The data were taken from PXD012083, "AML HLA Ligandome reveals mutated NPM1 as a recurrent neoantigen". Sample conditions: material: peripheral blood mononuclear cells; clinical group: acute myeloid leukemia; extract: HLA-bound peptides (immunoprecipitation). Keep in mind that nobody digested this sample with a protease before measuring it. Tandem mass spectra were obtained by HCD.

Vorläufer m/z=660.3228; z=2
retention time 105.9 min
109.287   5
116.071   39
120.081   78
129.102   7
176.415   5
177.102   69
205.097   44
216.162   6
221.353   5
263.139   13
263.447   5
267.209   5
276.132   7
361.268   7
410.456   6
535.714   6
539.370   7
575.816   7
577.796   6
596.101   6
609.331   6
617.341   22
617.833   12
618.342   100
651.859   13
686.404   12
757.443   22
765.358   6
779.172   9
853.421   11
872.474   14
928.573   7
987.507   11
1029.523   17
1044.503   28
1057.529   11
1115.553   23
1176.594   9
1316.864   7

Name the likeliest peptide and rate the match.
GFAGDDAPRAVFP [99%]

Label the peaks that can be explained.
116.071 [y(1)] | 120.081 [immonium F] | 177.102 [a(2)] | 205.097 [b(2)] | 263.139 [y(2)] | 276.132 [b(3)] | 686.404 [y(6)] | 757.443 [y(7)] | 872.474 [y(8)] | 987.507 [y(9)] | 1044.503 [y(10)] | 1115.553 [y(11)]

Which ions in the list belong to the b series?
b2 and b3.

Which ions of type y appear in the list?
y1, y2, y6, y7, y8, y9, y10 and y11.